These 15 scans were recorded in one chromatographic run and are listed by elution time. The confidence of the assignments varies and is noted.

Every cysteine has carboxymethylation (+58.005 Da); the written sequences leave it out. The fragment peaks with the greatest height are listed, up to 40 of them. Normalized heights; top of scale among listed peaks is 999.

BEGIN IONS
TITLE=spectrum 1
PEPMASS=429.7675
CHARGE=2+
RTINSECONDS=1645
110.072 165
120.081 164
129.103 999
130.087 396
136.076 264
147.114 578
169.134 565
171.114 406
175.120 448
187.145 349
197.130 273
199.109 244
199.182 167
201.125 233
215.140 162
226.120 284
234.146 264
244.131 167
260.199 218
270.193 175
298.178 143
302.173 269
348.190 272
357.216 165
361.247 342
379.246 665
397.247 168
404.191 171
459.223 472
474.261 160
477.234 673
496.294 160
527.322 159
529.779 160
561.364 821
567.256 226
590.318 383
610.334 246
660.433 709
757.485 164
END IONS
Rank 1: TPVTVTLK (very high)
Ions assigned:
m/z 147.11: y1 +K
m/z 260.20: y2 +L
m/z 361.25: y3 +T
m/z 561.36: y5 +TV
m/z 660.43: y6 +V
m/z 757.49: y7 +P
m/z 379.25: y7(2+)
m/z 199.11: b2 +TP
m/z 298.18: b3 +V
m/z 129.10: y1-H2O
m/z 130.09: y1-NH3
m/z 171.11: a2
m/z 302.17: TVT internal
m/z 397.25: PVTV internal
Likely co-fragmented peptide: RLPENLYNDR, 3+, precursor 430.56. Ions: y1 175.12, b2 270.19, y3 404.19, b4 496.29, y4 567.26, b5 610.33

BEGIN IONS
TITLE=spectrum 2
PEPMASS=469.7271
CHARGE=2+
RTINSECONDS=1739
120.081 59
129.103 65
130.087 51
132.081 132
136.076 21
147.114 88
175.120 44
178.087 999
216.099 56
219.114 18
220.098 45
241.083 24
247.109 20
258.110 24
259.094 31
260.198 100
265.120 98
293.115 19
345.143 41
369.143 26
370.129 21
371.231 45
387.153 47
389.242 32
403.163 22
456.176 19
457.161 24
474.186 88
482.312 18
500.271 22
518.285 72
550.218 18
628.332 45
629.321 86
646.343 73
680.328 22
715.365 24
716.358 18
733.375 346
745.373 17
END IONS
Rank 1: EYQEEIK (very high)
Ions assigned:
m/z 147.11: y1 +K
m/z 260.20: y2 +I
m/z 389.24: y3 +E
m/z 518.29: y4 +E
m/z 646.34: y5 +Q
m/z 293.12: b2 +EY
m/z 550.22: b4 +QE
m/z 129.10: y1-H2O
m/z 130.09: y1-NH3
m/z 371.23: y3-H2O
m/z 500.27: y4-H2O
m/z 628.33: y5-H2O
m/z 629.32: y5-NH3
m/z 403.16: b3-H2O
m/z 265.12: a2
m/z 369.14: QEE-H2O internal
m/z 387.15: QEE internal
m/z 136.08: imm. Y

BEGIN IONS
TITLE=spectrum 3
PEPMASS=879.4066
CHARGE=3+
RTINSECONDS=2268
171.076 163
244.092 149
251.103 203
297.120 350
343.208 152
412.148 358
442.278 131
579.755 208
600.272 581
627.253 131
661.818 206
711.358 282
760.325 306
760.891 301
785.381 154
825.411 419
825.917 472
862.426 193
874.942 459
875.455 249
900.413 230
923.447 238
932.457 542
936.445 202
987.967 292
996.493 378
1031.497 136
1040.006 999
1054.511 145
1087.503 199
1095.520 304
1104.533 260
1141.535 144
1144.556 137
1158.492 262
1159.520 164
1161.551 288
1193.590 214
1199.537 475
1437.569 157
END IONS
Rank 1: EGQDQSQDVEVVETRPSGDGTFQK (high)
Ions assigned:
m/z 936.45: y9
m/z 1193.59: y11 +TR
m/z 661.82: y12(2+) +E
m/z 711.36: y13(2+) +V
m/z 760.89: y14(2+) +V
m/z 825.41: y15(2+) +E
m/z 874.94: y16(2+) +V
m/z 932.46: y17(2+) +D
m/z 996.49: y18(2+) +Q
m/z 1040.01: y19(2+) +S
m/z 1161.55: y21(2+) +DQ
m/z 923.45: y17-H2O(2+)
m/z 987.97: y18-NH3(2+)
m/z 1031.50: y19-NH3(2+)
m/z 1095.52: y20-NH3(2+)
m/z 297.12: b3-H2O
m/z 412.15: b4-H2O
m/z 244.09: QD internal
m/z 825.92: y15(2+) 13C

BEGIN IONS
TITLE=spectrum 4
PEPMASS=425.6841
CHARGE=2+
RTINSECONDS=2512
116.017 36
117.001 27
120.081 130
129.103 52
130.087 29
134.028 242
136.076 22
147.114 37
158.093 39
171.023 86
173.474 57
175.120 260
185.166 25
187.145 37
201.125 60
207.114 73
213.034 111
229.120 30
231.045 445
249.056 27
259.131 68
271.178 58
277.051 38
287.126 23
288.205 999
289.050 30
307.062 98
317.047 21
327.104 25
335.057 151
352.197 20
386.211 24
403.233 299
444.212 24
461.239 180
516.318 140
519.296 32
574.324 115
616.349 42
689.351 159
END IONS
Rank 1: CDADIQK (high)
Ions assigned:
m/z 147.11: y1 +K
m/z 574.32: y5
m/z 689.35: y6 +D
m/z 277.05: b2 +CD
m/z 129.10: y1-H2O
m/z 130.09: y1-NH3
m/z 134.03: a1
m/z 249.06: a2

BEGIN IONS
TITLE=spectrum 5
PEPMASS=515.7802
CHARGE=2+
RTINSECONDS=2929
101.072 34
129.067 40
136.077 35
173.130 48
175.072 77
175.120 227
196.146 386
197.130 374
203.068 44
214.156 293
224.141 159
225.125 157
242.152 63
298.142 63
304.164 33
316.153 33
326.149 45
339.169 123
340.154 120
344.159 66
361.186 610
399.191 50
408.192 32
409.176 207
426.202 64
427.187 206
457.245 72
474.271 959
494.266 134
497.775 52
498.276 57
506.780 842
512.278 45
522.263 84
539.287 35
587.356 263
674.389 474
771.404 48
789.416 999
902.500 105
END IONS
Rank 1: QLDSILGER (low) / QLDSLLGER (low)
Ions assigned (best match):
m/z 175.12: y1 +R
m/z 304.16: y2 +E
m/z 361.19: y3 +G
m/z 474.27: y4 +L
m/z 587.36: y5 +I
m/z 674.39: y6 +S
m/z 789.42: y7 +D
m/z 902.50: y8 +L
m/z 242.15: b2 +QL
m/z 344.16: y3-NH3
m/z 457.25: y4-NH3
m/z 771.40: y7-H2O
m/z 224.14: b2-H2O
m/z 225.13: b2-NH3
m/z 339.17: b3-H2O
m/z 340.15: b3-NH3
m/z 426.20: b4-H2O
m/z 427.19: b4-NH3
m/z 539.29: b5-H2O
m/z 101.07: a1
m/z 214.16: a2
m/z 506.78: precursor-H2O(2+)
m/z 175.07: DS-CO internal
m/z 203.07: DS internal
m/z 298.14: LDS-H2O internal
m/z 316.15: LDS internal

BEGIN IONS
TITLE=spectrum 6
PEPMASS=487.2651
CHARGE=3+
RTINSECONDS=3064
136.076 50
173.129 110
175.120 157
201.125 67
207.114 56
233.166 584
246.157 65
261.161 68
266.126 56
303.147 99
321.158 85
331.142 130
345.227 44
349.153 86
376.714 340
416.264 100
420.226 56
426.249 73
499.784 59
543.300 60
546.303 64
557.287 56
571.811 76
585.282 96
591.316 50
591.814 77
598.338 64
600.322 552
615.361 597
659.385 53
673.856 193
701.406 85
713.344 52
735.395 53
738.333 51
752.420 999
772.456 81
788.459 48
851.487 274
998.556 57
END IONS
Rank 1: LFGGSFVHQAAVAR (very high)
Ions assigned:
m/z 175.12: y1 +R
m/z 246.16: y2 +A
m/z 345.23: y3 +V
m/z 416.26: y4 +A
m/z 615.36: y6 +QA
m/z 752.42: y7 +H
m/z 376.71: y7(2+)
m/z 851.49: y8 +V
m/z 426.25: y8(2+)
m/z 998.56: y9 +F
m/z 499.78: y9(2+)
m/z 543.30: y10(2+) +S
m/z 571.81: y11(2+) +G
m/z 600.32: y12(2+) +G
m/z 673.86: y13(2+) +F
m/z 261.16: b2 +LF
m/z 598.34: y6-NH3
m/z 735.40: y7-NH3
m/z 591.32: y12-H2O(2+)
m/z 233.17: a2
m/z 266.13: HQ internal
m/z 349.15: FGGS internal

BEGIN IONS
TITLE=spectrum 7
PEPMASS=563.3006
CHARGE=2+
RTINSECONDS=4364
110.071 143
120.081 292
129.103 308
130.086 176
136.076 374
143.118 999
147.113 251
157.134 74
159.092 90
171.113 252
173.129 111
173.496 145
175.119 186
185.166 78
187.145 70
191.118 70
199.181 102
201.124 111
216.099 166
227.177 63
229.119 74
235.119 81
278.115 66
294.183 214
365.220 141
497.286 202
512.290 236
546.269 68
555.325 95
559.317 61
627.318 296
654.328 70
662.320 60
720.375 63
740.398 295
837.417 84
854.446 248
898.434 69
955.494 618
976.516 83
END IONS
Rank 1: AVTNLDFAFK (very high)
Ions assigned:
m/z 147.11: y1 +K
m/z 294.18: y2 +F
m/z 365.22: y3 +A
m/z 512.29: y4 +F
m/z 627.32: y5 +D
m/z 740.40: y6 +L
m/z 854.45: y7 +N
m/z 955.49: y8 +T
m/z 171.11: b2 +AV
m/z 129.10: y1-H2O
m/z 130.09: y1-NH3
m/z 837.42: y7-NH3
m/z 143.12: a2
m/z 173.13: VT-CO internal
m/z 201.12: VT internal
m/z 216.10: TN internal
m/z 229.12: LD internal
m/z 120.08: imm. F

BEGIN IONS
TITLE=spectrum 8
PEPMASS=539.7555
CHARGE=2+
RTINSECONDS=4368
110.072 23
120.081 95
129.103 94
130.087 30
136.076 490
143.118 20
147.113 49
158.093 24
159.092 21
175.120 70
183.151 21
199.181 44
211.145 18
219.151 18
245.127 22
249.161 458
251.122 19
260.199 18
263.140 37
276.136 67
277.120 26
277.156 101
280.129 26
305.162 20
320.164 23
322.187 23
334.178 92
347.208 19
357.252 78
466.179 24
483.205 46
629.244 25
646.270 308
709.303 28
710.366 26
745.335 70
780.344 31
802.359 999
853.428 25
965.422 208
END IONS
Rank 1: LYGVYCFR (very high)
Ions assigned:
m/z 175.12: y1 +R
m/z 322.19: y2 +F
m/z 483.21: y3 +C
m/z 646.27: y4 +Y
m/z 745.34: y5 +V
m/z 802.36: y6 +G
m/z 965.42: y7 +Y
m/z 277.16: b2 +LY
m/z 334.18: b3 +G
m/z 158.09: y1-NH3
m/z 305.16: y2-NH3
m/z 466.18: y3-NH3
m/z 629.24: y4-NH3
m/z 249.16: a2
m/z 263.14: VY internal
m/z 320.16: YGV internal
m/z 120.08: imm. F
m/z 136.08: imm. Y

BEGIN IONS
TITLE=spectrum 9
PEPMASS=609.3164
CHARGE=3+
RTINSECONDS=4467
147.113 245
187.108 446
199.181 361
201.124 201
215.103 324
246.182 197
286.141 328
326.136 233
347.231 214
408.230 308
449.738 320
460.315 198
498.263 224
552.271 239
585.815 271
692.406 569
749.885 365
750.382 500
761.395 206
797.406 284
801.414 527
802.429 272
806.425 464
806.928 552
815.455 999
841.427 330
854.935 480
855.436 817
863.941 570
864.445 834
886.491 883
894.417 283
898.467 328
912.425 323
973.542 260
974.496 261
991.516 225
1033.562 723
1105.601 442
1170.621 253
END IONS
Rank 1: EPQVYTLPPPAEELSR (low)
Ions assigned:
m/z 801.41: y7
m/z 898.47: y8 +P
m/z 449.74: y8(2+)
m/z 498.26: y9(2+) +P

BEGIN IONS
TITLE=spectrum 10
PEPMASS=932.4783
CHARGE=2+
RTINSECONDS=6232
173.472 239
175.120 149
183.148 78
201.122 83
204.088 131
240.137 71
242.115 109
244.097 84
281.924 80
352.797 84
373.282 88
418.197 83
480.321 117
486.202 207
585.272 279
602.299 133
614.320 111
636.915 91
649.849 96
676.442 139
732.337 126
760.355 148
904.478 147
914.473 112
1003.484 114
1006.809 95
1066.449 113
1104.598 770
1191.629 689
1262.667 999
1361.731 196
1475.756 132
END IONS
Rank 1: GPSFNVASPESDFGVLLK (high)
Ions assigned:
m/z 373.28: y3 +LLK
m/z 676.44: y6 +FGV
m/z 1104.60: y10
m/z 1191.63: y11 +S
m/z 1262.67: y12 +A
m/z 1361.73: y13 +V
m/z 242.12: b3 +GPS
m/z 602.30: b6 +FNV
m/z 760.36: b8 +AS
m/z 486.20: b5-NH3
m/z 585.27: b6-NH3

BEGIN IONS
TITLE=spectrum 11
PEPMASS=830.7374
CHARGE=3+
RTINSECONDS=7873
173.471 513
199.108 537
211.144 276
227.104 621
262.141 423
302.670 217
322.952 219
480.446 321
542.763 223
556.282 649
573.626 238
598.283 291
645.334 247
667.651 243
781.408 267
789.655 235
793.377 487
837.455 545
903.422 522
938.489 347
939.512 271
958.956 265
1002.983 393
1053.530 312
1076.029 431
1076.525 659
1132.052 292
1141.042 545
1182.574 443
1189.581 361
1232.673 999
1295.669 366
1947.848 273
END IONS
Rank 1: LPEFADWAHQIEDTPAIFFDK (high)
Ions assigned:
m/z 262.14: y2 +DK
m/z 556.28: y4 +FF
m/z 837.46: y7 +PAI
m/z 938.49: y8 +T
m/z 1053.53: y9 +D
m/z 1182.57: y10 +E
m/z 1295.67: y11 +I
m/z 1076.03: y18(2+)
m/z 211.14: b2 +LP
m/z 598.28: b10(2+)
m/z 958.96: b17-H2O(2+)
m/z 1076.53: y18(2+) 13C

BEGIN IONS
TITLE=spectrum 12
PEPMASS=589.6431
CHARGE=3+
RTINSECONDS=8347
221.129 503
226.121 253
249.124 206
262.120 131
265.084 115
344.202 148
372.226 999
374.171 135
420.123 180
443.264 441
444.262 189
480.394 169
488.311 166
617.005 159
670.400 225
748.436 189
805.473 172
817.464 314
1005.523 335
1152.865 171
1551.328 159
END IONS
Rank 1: TFLSDVVGMFNIAPQK (high)
Ions assigned:
m/z 372.23: y3 +PQK
m/z 443.26: y4 +A
m/z 670.40: y6 +NI
m/z 817.46: y7 +F
m/z 1005.52: y9 +GM
m/z 249.12: b2 +TF
m/z 344.20: b3-H2O
m/z 221.13: a2
m/z 226.12: PQ internal
m/z 262.12: FN internal

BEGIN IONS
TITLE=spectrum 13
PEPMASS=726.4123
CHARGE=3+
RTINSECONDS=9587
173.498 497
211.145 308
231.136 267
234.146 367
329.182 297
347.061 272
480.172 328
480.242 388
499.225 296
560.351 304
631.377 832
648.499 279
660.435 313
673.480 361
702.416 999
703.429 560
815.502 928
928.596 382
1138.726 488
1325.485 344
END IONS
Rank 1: VTQLASYFEPLILAAVGVASK (high)
Ions assigned:
m/z 234.15: y2 +SK
m/z 231.14: y5(2+) +GVA
m/z 560.35: y6 +V
m/z 631.38: y7 +A
m/z 702.42: y8 +A
m/z 815.50: y9 +L
m/z 928.60: y10 +I
m/z 1138.73: y12 +PL
m/z 329.18: b3 +VTQ
m/z 211.15: PL internal

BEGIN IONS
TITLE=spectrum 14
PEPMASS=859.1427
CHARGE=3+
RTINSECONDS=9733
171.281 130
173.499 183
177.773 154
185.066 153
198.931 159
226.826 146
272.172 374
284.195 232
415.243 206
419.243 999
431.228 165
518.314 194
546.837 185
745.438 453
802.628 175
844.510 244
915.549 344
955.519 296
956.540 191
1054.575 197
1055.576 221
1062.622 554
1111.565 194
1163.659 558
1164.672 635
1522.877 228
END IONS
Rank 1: AVLTSDSPALVGSTITFAVNLVFPR (high)
Ions assigned:
m/z 272.17: y2 +PR
m/z 419.24: y3 +F
m/z 518.31: y4 +V
m/z 745.44: y6 +NL
m/z 844.51: y7 +V
m/z 915.55: y8 +A
m/z 1062.62: y9 +F
m/z 1163.66: y10 +T
m/z 284.20: b3 +AVL
m/z 955.52: b10
m/z 1054.58: b11 +V
m/z 1055.58: b11 13C
m/z 1164.67: y10 13C

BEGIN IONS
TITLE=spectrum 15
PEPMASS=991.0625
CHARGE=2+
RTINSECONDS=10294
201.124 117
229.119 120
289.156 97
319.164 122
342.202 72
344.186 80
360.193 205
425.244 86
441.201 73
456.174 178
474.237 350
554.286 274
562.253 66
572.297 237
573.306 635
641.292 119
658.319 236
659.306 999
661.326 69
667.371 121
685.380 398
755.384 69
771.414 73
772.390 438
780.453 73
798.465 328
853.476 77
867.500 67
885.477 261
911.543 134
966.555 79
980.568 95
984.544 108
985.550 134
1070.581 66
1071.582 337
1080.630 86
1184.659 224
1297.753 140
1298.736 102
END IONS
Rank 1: DIITEILISVLLPNENGK (high)
Ions assigned:
m/z 658.32: y6
m/z 771.41: y7 +L
m/z 1070.58: y10 +SVL
m/z 229.12: b2 +DI
m/z 342.20: b3 +I
m/z 572.30: b5 +TE
m/z 685.38: b6 +I
m/z 798.47: b7 +L
m/z 911.54: b8 +I
m/z 641.29: y6-NH3
m/z 425.24: b4-H2O
m/z 554.29: b5-H2O
m/z 667.37: b6-H2O
m/z 780.45: b7-H2O
m/z 980.57: b9-H2O
m/z 201.12: a2
m/z 344.19: ITE internal

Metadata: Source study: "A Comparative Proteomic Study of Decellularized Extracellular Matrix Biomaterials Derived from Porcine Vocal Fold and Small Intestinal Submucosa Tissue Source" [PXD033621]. Sample species: Sus scrofa. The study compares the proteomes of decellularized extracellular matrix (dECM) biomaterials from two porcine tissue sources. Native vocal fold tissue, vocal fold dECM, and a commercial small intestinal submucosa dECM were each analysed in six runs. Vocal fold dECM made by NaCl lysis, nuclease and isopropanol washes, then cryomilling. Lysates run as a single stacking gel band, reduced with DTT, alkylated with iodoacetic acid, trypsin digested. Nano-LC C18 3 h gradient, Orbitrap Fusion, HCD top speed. Sample details: material: vocal fold; treatment: decellularized. Protease used: trypsin. Mass spectrometer: Orbitrap Fusion.